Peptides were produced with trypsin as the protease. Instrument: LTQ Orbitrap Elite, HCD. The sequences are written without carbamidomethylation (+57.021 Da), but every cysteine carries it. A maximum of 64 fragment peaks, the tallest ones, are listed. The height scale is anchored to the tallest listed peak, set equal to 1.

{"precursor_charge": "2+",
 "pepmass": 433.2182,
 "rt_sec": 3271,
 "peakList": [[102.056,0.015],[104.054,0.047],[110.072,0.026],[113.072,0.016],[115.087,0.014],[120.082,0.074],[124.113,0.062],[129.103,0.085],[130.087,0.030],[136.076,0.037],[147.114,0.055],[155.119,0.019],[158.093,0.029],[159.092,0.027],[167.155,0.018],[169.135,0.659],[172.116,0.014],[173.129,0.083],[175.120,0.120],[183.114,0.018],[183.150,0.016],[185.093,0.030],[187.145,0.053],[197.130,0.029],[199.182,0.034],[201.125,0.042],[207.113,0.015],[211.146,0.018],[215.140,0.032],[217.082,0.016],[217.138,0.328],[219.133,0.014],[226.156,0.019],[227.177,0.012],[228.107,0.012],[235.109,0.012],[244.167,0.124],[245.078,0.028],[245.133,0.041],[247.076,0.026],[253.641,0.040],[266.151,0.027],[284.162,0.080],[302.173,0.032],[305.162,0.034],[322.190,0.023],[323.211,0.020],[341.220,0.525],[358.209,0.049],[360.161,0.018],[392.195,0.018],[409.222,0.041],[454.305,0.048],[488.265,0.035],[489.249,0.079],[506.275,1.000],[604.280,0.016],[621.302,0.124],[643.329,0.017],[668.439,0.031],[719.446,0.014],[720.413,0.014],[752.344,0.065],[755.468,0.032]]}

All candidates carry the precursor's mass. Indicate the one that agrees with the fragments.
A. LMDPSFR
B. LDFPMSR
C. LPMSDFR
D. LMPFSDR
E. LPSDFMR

LMDPSFR, candidate A.

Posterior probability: 99%
Fragment annotation:
* 104.054 = imm. M
* 120.082 = imm. F
* 158.093 = y1-NH3
* 175.120 = y1
* 185.093 = int. PS
* 207.113 = int. SF-CO
* 217.138 = a2
* 235.109 = int. SF
* 245.133 = b2
* 247.076 = int. MD
* 253.641 = y4++
* 305.162 = y2-NH3
* 322.190 = y2
* 360.161 = b3
* 392.195 = y3-NH3
* 409.222 = y3
* 488.265 = y4-H2O
* 489.249 = y4-NH3
* 506.275 = y4
* 604.280 = y5-NH3
* 621.302 = y5
* 752.344 = y6